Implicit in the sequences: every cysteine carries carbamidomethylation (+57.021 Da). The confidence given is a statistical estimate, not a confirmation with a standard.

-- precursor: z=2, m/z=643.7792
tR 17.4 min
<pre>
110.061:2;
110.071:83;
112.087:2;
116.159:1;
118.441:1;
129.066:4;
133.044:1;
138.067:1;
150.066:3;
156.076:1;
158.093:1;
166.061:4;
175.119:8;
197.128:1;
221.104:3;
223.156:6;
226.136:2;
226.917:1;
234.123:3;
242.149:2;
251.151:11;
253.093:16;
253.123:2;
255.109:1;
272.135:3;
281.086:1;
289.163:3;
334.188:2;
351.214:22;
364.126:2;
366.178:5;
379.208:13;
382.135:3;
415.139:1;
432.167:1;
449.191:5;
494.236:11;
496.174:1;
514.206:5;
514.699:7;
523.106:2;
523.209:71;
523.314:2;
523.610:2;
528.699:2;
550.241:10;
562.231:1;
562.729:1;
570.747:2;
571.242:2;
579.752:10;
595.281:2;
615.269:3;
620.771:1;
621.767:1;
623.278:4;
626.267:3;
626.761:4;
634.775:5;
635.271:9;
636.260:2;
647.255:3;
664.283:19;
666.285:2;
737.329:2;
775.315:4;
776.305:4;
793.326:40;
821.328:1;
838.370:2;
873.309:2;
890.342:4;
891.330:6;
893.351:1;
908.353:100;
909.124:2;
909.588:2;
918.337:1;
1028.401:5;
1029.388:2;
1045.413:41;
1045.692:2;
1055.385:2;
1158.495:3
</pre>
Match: GALHDENTCNR
How sure: very strong
Other possibilities: none close
Calculated monoisotopic mass: 1285.5469 Da
Backbone bonds with an ion: 10 of 10
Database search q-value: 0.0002
Taxon: Homo sapiens
Peak labels: 908.353 is y7, 110.071 is Imm-H, 523.209 is y8(2+), 1045.413 is y8, 793.326 is y6, 351.214 is a4, 664.283 is y5, 253.093 is internal HD, 379.208 is b4, 251.151 is internal LH, 494.236 is b5, 579.752 is y9(2+), 550.241 is y4, 635.271 is precursor-NH3(2+), 175.119 is y1, 514.699 is y8-NH3(2+), 891.330 is y7-NH3, 223.156 is internal LH-CO, 366.178 is internal LHD, 634.775 is precursor-H2O(2+), 514.206 is y8-H2O(2+), 449.191 is y3, 623.278 is b6, 775.315 is y6-H2O, 776.305 is y6-NH3, 890.342 is y7-H2O, 129.066 is b2, 272.135 is y2-NH3, 615.269 is y10(2+), 1158.495 is y9, 289.163 is y2, 647.255 is y5-NH3, 382.135 is internal HDE, 242.149 is b3, 595.281 is a6, 571.242 is y9-NH3(2+), 364.126 is internal HDE-H2O, 838.370 is b8, 112.087 is Imm-R-NH3, 570.747 is y9-H2O(2+), 432.167 is y3-NH3, 158.093 is y1-NH3, 133.044 is Imm-C(cam)

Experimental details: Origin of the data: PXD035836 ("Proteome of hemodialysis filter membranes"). The biological source of the sample is Homo sapiens. Proteins adsorbed to used hemodialysis filter membranes from end-stage renal disease patients were eluted with a chaotropic buffer and characterised by shotgun proteomics to define a core membrane-bound proteome. The design covers inter-patient variability (one dialyzer per patient, helixone versus standard polysulfone membranes) and intra-patient stability (four dialyzers of one patient over 10 days). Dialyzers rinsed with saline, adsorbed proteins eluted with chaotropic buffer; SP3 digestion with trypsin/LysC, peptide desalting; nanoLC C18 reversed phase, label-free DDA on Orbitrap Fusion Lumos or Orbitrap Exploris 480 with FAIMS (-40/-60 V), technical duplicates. Recorded for this sample: material: hemodialysis membrane eluate; clinical group: end stage renal disease; treatment: hemodialysis; extract: chaotropic buffer elution; time: day 5; method: Orbitrap Exploris 480 with FAIMS. For digestion, trypsin was used. Fragmentation mode: HCD.